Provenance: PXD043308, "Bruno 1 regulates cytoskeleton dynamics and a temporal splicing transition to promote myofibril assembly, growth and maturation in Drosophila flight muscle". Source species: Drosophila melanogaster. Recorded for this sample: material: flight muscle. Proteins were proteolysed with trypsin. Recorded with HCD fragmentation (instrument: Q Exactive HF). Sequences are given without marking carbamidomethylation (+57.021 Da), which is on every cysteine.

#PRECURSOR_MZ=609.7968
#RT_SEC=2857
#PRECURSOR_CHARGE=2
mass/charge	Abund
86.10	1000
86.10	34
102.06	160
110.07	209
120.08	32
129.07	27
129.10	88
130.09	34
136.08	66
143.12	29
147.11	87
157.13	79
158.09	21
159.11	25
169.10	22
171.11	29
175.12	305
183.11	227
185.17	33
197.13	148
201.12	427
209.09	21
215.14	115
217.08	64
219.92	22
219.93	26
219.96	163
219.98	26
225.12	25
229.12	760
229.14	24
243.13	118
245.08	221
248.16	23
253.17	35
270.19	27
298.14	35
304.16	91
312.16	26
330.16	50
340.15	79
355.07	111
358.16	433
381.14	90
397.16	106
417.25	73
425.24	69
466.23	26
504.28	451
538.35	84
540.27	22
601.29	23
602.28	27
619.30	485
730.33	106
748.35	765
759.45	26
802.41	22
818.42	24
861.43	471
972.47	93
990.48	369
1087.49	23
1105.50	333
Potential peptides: {"LDELEDSLER": "99%"}
Elemental formula: C50H83N13O22 | Explained intensity: 76% | Backbone bonds with an ion: 9 of 9 | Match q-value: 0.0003 | Measured neutral mass: 1217.579 Da | Stretches of unproven order: none
Peak identities: imm. L/I 86.10, imm. E 102.06, y1-NH3 158.09, y1 175.12, a2 201.12, internal EL-CO 215.14, internal DE-CO 217.08, internal EL-H2O 225.12, b2 229.12, internal EL 243.13, internal DE 245.08, y2 304.16, a3 330.16, b3-H2O 340.15, b3 358.16, y3 417.25, y4 504.28, p-NH3^2+ 601.29, y5-NH3 602.28, y5 619.30, y6-H2O 730.33, y6 748.35, y7 861.43, y8-H2O 972.47, y8 990.48, y9-H2O 1087.49, y9 1105.50